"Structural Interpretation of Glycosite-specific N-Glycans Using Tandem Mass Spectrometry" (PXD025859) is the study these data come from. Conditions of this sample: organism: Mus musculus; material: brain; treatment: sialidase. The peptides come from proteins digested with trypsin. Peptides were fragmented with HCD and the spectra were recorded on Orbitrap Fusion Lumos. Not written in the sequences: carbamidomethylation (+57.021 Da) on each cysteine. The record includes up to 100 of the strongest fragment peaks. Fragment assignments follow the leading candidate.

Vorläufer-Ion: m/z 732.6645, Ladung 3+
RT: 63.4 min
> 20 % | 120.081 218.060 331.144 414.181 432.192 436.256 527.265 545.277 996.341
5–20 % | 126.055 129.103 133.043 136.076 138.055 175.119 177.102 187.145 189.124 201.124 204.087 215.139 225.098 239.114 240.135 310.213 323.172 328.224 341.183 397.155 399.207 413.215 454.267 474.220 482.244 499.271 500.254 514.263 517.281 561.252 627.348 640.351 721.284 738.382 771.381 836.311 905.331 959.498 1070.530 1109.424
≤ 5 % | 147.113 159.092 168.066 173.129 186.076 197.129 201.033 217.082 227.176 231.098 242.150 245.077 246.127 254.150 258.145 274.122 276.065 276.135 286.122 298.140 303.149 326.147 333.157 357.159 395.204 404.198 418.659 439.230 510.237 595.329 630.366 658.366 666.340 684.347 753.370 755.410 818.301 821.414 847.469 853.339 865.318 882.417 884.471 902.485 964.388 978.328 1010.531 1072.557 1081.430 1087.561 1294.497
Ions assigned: y2 +LG 189.12, y4 +HS 413.22, y5 +T 514.26, y6 +L 627.35, y7 +Q 755.41, y9 +GF 959.50, y10 +Q 1087.56, b2 +KE 258.15, b4 +SE 474.22, b5 +S 561.25, b6 +C 721.28, b7 +D 836.31, b7^2 418.66, b8 +C 996.34, b9 +L 1109.42, b11 +QG 1294.50, y4-H2O 395.20, y7-NH3 738.38, y8-H2O 884.47, y10-NH3 1070.53, b2-H2O 240.14, b7-H2O 818.30, b8-H2O 978.33, a9 1081.43, int. THS 326.15, int. QGF 333.16, int. LTHS 439.23, imm. F 120.08, imm. C(cam) 133.04
Best match: KESESCDCLQGFQLTHSLG
Conf.: high, 99%
Could also be: none close
Calculated mass: 2194.9623 Da | Error: +4.3 ppm | Intensity explained: 25% | Cleavages seen: 14 of 18 | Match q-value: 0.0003